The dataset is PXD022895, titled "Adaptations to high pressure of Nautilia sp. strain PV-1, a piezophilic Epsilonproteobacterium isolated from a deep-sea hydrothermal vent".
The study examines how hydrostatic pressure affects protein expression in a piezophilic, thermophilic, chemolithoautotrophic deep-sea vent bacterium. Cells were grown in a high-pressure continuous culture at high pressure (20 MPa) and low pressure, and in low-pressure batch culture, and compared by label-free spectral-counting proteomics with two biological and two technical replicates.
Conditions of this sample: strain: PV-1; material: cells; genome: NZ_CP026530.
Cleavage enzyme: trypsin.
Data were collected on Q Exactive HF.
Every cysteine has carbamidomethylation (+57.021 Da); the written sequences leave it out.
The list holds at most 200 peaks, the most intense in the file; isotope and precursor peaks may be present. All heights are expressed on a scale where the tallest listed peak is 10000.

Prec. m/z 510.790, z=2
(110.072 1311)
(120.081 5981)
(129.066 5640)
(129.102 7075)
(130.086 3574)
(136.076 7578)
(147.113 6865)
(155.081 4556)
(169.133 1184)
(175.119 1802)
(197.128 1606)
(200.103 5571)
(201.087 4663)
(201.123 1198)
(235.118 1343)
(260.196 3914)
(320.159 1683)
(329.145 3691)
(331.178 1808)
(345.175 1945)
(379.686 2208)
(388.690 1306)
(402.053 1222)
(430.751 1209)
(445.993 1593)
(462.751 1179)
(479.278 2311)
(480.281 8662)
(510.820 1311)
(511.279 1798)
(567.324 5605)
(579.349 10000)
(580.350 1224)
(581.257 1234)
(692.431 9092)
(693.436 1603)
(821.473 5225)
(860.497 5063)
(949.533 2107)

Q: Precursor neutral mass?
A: Applying (m/z − 1.00728) × 2 yields 1019.565 Da.

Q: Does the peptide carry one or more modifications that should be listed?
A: No, there is none to report.

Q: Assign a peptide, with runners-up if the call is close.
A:
1. AGAEIVGYLK [confident, 99%]

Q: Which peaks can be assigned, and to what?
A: 579.35: y5, 692.43: y6, 480.28: y4, 136.08: imm Y, 129.10: y1-H2O, 147.11: y1, 129.07: b2, 200.10: b3, 821.47: y7, 201.09: internal AE, 260.20: y2, 329.15: b4, 130.09: y1-NH3, 949.53: y9, 320.16: internal VGY, 693.44: y6+i, 580.35: y5+i